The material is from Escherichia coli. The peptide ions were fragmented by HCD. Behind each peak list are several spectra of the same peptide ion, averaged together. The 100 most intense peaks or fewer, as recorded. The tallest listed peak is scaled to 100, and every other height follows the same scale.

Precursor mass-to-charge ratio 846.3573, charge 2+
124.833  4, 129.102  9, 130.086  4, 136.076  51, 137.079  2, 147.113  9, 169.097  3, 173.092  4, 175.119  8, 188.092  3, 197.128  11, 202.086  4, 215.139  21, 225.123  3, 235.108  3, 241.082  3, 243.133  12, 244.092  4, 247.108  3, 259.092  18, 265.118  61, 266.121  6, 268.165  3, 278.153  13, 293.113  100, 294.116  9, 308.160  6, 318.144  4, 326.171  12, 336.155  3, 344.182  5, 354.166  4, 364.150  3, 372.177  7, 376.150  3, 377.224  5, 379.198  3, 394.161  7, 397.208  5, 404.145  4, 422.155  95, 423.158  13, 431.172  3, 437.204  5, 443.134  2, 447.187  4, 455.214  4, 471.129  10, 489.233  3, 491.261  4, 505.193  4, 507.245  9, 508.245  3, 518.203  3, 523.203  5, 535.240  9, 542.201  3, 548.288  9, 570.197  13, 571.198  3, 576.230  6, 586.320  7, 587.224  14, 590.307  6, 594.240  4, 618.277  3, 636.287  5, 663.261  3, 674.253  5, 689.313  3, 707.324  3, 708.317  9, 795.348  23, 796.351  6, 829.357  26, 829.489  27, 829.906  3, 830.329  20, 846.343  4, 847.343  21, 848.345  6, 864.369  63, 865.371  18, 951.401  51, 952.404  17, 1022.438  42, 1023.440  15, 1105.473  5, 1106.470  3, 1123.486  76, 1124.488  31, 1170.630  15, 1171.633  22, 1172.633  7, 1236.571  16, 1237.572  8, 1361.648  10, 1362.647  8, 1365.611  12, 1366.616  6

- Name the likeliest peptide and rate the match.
  1. YEEITASCSC[+57.0215]GNVMK - 0.99

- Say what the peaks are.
  147.113 → y1 +K
278.153 → y2 +M
377.224 → y3 +V
491.261 → y4 +N
548.288 → y5 +G
708.317 → y6 +C[+57.0215]
795.348 → y7 +S
293.113 → b2 +YE
422.155 → b3 +E
535.240 → b4 +I
636.287 → b5 +T
707.324 → b6 +A
129.102 → y1-H2O
130.086 → y1-NH3
404.145 → b3-H2O
618.277 → b5-H2O
689.313 → b6-H2O
265.118 → a2
394.161 → a3
507.245 → a4
326.171 → EIT-H2O internal
344.182 → EIT internal
354.166 → EEI-H2O internal
372.177 → EEI internal
431.172 → C[+57.0215]GNV internal
136.076 → Imm-Y
137.079 → Imm-Y 13C
266.121 → a2 13C
294.116 → b2 13C
423.158 → b3 13C
508.245 → a4 13C
796.351 → y7 13C

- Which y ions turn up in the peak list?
  y1, y2, y3, y4, y5, y6 and y7.